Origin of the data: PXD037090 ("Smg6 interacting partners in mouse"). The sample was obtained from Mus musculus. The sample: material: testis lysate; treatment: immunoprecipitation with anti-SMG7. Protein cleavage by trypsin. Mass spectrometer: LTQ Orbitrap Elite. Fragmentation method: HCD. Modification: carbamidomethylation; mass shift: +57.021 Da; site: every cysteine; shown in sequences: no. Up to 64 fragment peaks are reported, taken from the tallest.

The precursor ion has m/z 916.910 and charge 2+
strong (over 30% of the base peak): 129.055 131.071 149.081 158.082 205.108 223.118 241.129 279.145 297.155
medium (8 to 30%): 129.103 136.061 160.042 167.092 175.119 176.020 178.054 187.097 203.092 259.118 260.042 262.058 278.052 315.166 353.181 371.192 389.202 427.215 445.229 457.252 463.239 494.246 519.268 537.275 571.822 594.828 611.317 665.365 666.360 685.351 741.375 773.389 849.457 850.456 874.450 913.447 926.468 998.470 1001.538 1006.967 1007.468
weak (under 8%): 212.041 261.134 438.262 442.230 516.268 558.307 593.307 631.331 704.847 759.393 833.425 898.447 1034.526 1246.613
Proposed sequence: (pyro)-QSVCETDEKSQTPGQR - very likely, 90%
Modified residues: cyclisation to pyroglutamate on the N-terminus; Elemental formula: C72H117N23O31S; Calculated mass: 1831.8007 Da; Backbone bonds with an ion: 5 of 15; Protein match: RIKEN cDNA 4930407I10 gene (4930407I10Rik, D3Z5T8); Position in protein: 937-952; Species: Mus musculus
Fragment assignments: y1+ at 175.119, y4+ at 457.252, y5+ at 558.307, y7+ at 773.389, y11+ at 1246.613